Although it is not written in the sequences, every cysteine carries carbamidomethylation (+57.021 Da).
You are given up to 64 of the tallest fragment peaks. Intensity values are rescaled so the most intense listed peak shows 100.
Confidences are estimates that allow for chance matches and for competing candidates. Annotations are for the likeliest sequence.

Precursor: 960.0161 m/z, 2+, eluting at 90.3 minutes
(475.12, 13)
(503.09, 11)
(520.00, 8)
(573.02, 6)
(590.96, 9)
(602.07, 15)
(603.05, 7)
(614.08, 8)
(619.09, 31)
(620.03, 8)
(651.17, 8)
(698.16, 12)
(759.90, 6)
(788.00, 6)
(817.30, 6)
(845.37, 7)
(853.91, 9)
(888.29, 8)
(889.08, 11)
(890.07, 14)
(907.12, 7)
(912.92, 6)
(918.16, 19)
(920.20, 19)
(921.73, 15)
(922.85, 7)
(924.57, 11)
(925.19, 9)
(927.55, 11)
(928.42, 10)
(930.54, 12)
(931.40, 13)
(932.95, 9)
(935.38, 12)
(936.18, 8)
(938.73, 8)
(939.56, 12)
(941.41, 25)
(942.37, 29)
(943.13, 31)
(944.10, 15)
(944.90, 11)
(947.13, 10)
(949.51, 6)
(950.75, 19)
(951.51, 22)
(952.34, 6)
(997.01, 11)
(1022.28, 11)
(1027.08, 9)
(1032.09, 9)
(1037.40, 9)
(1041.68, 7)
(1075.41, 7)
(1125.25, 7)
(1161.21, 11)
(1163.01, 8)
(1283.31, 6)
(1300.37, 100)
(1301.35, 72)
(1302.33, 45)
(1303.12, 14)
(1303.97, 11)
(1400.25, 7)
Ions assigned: 503.09 b4-NH3 | 520.00 b4 | 590.96 a5 | 602.07 b5-NH3 or y11(2+) | 619.09 b5 | 620.03 b5+i | 698.16 b6-H2O or y6-H2O | 888.29 b8 | 918.16 y8 | 950.75 precursor-H2O(2+) | 1283.31 y12-NH3 | 1300.37 y12 | 1301.35 y12+i
First choice: QLDYVPATIMALEEVVK (confidence 0.90)
Modified residues: none | Elemental formula: C87H143N19O27S | Calculated monoisotopic mass: 1918.0122 Da | Precursor mass error: +2.9 ppm | Intensity explained: 35% | Bond coverage: 4 of 16

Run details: Proteins were subjected to digestion with trypsin. The experiment used CID for fragmentation. Low-resolution MS/MS; allow 0.5 m/z on fragment masses.